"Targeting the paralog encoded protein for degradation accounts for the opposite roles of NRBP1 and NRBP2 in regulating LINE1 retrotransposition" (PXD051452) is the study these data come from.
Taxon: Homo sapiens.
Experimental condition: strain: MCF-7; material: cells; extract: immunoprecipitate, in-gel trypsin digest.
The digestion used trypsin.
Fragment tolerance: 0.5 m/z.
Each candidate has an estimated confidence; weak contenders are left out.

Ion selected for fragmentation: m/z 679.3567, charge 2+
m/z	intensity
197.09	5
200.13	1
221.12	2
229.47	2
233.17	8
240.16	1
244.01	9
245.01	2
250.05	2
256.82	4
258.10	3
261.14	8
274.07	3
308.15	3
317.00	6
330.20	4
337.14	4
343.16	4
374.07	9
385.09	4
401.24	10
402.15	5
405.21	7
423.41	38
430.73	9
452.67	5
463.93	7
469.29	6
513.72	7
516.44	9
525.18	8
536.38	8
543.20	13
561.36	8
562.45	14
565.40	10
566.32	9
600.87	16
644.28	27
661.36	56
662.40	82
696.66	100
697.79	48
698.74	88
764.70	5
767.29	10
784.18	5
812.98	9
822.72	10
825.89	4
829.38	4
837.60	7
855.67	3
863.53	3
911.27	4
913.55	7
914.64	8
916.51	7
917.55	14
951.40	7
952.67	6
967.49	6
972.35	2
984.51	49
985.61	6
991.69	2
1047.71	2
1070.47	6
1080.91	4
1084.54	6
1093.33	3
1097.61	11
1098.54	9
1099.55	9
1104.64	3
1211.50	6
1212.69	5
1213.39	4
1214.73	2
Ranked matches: {"[Delta:H(2)C(2)]-SFIAEM[Oxidation]TIYIK": 0.60}
Neutral mass: 1356.699 Da
Matched peaks: 233.17 (a2); 261.14 (b2); 374.07 (b3); 405.21 (y3-H2O); 423.41 (y3); 536.38 (y4); 767.29 (y6-NH3); 913.55 (y7); 917.55 (b8-H2O); 967.49 (y8-NH3); 984.51 (y8); 985.61 (y8 isotope); 1097.61 (y9); 1211.50 (b10); 1212.69 (b10 isotope)